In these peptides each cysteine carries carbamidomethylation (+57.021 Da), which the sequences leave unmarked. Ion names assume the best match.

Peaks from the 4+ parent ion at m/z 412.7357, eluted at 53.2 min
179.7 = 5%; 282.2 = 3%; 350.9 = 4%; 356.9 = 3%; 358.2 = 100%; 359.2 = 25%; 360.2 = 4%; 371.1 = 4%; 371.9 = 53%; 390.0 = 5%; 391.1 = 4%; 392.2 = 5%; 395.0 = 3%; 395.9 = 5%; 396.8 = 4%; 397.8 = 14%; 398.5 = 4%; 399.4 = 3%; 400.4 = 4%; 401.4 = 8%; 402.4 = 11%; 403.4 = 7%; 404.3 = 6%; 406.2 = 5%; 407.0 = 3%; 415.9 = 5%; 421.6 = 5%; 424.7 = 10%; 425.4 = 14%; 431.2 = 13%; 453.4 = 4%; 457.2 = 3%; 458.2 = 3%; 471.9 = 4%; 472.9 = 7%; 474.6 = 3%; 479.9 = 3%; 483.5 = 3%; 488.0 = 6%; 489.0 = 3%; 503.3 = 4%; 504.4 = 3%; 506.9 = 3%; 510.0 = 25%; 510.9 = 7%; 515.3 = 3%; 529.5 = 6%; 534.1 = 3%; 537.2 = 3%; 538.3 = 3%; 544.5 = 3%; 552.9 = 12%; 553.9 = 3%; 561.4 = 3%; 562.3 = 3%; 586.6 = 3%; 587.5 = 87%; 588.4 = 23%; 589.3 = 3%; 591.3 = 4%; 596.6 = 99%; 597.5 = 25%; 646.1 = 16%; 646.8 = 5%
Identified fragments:
358.2 → y3
596.6 → b10++
587.5 → b10-H2O++
359.2 → y3 isotope
646.1 → b11++
431.2 → b11+++ or b7++
552.9 → b9++
402.4 → y10+++
591.3 → b5
457.2 → y4
Candidate: SKLDFLRPFSVPNK, 0.99
Modifications: none; Precursor mass error: -0.4 ppm; Explained intensity: 51%; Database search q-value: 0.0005; Source protein: Proteasome subunit beta type-7 (Psmb7, P70195); Location: 224-237; Species: Mus musculus; Residues whose order the peaks leave open: S1-D4, L6-F9, P12-K14

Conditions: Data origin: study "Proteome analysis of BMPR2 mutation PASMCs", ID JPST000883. Taxonomy: Mus musculus. Recorded for this sample: material: pulmonary artery smooth muscle cells; treatment: hypoxia. Digestion enzyme: trypsin. The spectra were recorded on Orbitrap Fusion ETD. Fragment masses are of low resolution, good to about 0.5 m/z.